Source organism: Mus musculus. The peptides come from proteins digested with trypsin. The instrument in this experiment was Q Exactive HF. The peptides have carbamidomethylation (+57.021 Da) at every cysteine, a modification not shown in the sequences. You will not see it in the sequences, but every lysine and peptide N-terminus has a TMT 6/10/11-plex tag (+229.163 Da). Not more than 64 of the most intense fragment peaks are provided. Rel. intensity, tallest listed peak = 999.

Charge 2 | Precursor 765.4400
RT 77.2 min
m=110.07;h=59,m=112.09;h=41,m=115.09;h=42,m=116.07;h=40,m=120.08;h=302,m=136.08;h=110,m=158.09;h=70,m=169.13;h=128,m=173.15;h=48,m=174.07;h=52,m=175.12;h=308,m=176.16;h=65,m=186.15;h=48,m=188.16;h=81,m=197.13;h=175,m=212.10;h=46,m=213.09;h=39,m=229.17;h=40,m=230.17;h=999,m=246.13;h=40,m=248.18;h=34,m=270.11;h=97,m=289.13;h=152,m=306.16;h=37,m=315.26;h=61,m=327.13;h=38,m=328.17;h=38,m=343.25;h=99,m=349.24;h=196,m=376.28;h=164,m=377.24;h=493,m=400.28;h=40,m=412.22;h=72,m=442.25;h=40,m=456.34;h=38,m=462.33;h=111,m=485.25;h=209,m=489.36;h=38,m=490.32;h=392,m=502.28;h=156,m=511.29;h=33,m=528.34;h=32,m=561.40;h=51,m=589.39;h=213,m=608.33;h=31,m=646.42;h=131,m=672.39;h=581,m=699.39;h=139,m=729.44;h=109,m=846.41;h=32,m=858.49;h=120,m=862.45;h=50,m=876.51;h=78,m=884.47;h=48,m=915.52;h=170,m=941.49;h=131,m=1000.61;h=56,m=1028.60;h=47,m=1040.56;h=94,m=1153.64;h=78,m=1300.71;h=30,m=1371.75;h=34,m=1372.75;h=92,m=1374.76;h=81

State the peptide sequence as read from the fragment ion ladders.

Converting the precursor at m/z 765.4400 (2+) to neutral mass gives 1528.865 Da.

The y-ion series, read from the C-terminus, with a start of 19.018 (water plus a proton):
y1 175.12: +156.10 = R
y2 306.16: +131.04 = M
y4 502.28: +196.12 = tentatively P + V, order unknown
y6 672.39: +170.11 = tentatively A + V, or G + L/I, order unknown
y8 884.47: +212.08 = tentatively D + P, order unknown
y9 941.49: +57.02 = G
y10 1040.56: +99.07 = V
y11 1153.64: +113.08 = L/I
Last y -> MH+ (whole peptide): 376.23 = F with the terminal +229.16

Reading from the N-terminal end, the b series starts at a proton (1.007):
b1 377.24: +376.23 = F with the terminal +229.16
b2 490.32: +113.08 = L/I
b3 589.39: +99.07 = V
b4 646.42: +57.03 = G
b6 858.49: +212.07 = tentatively D + P, order unknown
b7 915.52: +57.03 = G
b8 1028.60: +113.08 = L/I

Putting the steps together: FLVG[212.07]GL[196.12]MR. This is not a full sequence. I and L are not distinguished.

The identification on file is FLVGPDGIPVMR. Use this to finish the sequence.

Gap 212.07 -> PD (212.080)
Gap 196.12 -> PV (196.121)
Whole peptide: calculated 1528.864 Da, measured 1528.865.

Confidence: secure, 99%
Identified fragments:
y1 +R: 175.12
y2 +M: 306.16
y4 +PV: 502.28
y6 +GI: 672.39
y8 +PD: 884.47
y9 +G: 941.49
y10 +V: 1040.56
y11 +L: 1153.64
b1 +F: 377.24
b2 +L: 490.32
b3 +V: 589.39
b4 +G: 646.42
b6 +PD: 858.49
b7 +G: 915.52
b8 +I: 1028.60
y1-NH3: 158.09
y2-NH3: 289.13
y4-NH3: 485.25
a1: 349.24
a2: 462.33
a3: 561.40
a8: 1000.61
internal-PV-CO: 169.13
internal-PV: 197.13
internal-PD: 213.09
internal-GPD: 270.11
internal-GPDG: 327.13
internal-PVM: 328.17
Imm-R-NH3: 112.09
Imm-F: 120.08
tag ion: 230.17